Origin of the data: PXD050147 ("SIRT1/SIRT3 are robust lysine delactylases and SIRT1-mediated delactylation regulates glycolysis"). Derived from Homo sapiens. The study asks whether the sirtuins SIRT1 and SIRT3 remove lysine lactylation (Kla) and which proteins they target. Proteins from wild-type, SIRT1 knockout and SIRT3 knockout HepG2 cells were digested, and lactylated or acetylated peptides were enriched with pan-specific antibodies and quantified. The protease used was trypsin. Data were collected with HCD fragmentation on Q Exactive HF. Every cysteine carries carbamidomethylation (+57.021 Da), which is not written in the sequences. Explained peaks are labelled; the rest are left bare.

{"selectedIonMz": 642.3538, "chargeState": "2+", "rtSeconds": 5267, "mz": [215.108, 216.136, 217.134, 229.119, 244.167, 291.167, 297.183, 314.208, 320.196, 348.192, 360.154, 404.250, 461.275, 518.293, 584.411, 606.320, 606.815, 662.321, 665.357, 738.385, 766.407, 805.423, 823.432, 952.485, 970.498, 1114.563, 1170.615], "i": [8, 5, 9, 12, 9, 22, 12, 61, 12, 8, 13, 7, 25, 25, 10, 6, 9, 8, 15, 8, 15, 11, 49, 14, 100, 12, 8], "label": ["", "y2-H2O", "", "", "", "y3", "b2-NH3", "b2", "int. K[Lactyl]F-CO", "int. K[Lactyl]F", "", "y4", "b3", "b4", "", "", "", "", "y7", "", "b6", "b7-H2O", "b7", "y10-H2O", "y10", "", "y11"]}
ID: LK[Lactyl]FGTFGGLGSK (0.75); or other (0.25)
Observed mass: 1282.693 Da